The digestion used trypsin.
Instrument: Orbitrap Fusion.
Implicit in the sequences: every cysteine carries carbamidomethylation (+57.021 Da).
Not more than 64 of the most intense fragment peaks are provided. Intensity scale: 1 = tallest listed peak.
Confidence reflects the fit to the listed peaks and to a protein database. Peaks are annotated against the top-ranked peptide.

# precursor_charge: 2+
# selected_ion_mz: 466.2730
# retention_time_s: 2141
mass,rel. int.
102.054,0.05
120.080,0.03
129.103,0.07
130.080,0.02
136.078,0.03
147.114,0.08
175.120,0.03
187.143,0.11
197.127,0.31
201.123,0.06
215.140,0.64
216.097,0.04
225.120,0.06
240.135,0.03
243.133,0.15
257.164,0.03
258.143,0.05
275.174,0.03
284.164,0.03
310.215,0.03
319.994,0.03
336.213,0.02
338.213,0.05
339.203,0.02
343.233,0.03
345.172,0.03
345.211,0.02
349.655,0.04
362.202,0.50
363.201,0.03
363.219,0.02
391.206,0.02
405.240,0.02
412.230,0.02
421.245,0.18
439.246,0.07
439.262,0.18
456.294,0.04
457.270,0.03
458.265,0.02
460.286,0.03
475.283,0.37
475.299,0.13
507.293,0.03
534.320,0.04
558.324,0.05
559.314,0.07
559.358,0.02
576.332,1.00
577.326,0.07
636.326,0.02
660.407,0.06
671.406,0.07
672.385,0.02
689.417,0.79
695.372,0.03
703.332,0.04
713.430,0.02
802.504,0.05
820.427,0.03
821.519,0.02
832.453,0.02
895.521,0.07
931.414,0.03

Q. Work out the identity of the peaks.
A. y1 +K at 147.114 | y2 +Q at 275.174 | y3 +S at 362.202 | y4 +L at 475.283 | y5 +T at 576.332 | y6 +L at 689.417 | y6^2+ at 345.211 | y7 +L at 802.504 | b2 +EL at 243.133 | b4 +LT at 457.270 | y1-18 at 129.103 | y2-17 at 258.143 | y3-17 at 345.172 | y4-17 at 458.265 | y5-18 at 558.324 | y5-17 at 559.314 | y6-18 at 671.406 | y6-17 at 672.385 | y6-18^2+ at 336.213 | b2-18 at 225.120 | b3-18 at 338.213 | b4-18 at 439.262 | a1 at 102.054 | a2 at 215.140 | internal LS at 201.123 | internal SQ at 216.097

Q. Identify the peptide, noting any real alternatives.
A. ELLTLSQK
Assignment confidence: very high, 99%

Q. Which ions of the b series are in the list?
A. b2 and b4.

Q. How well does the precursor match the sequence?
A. The calculated m/z is 466.2766, so the error is -7.7 ppm.

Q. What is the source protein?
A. Carboxylic ester hydrolase (CES5A, H2QB44, Pan troglodytes), residues 299 to 306 (not unique: other genes encoding it, 1).